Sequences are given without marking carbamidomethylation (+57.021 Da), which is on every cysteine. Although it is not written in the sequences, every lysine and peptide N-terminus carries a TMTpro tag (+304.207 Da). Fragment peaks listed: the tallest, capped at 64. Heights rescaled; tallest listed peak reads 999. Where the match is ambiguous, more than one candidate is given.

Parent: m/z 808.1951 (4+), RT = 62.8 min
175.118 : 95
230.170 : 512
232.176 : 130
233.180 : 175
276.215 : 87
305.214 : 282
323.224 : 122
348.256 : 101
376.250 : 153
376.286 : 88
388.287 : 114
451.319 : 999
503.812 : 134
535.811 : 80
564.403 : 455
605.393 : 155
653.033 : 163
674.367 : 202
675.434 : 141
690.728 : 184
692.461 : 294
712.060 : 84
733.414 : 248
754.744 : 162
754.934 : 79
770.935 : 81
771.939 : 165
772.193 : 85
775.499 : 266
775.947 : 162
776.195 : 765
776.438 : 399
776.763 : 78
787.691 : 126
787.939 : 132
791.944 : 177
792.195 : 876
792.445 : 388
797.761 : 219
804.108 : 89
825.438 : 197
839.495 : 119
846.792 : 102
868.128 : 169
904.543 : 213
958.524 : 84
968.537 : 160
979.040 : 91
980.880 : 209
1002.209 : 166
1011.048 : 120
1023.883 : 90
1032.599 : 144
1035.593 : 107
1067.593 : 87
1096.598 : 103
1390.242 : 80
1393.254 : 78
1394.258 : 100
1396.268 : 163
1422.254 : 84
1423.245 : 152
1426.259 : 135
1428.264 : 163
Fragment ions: 451.319 is y(1), 564.403 is y(2), 692.461 is y(3), 839.495 is y(4), 968.537 is y(5), 1096.598 is y(6), 376.250 is b(1), 535.811 is b(4)++, 1011.048 is b(9)++, 674.367 is b(9)+++, 1067.593 is b(10)++, 712.060 is b(10)+++, 754.744 is b(11)+++, 797.761 is b(12)+++, 675.434 is y(3)-NH3, 775.499 is y(4)-CH4SO, 904.543 is y(5)-CH4SO, 1032.599 is y(6)-CH4SO, 348.256 is a(1), 792.195 is precursor-CH4SO++++, 305.214 is cleaved tag, 792.445 is precursor-CH4SO++++ iso1
Ranked matches:
1. AM[Oxidation]KDEEKMELQEM[Oxidation]QLK | toss-up, 50%
2. AM[Oxidation]KDEEKMEIQEM[Oxidation]QLK | toss-up, 45%
I/L variants: identical fragment masses.
Observed mass: 3228.751 Da

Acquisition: Source organism: Homo sapiens. The proteins were cleaved with trypsin. Acquisition details: instrument Orbitrap Exploris 480, fragmentation HCD.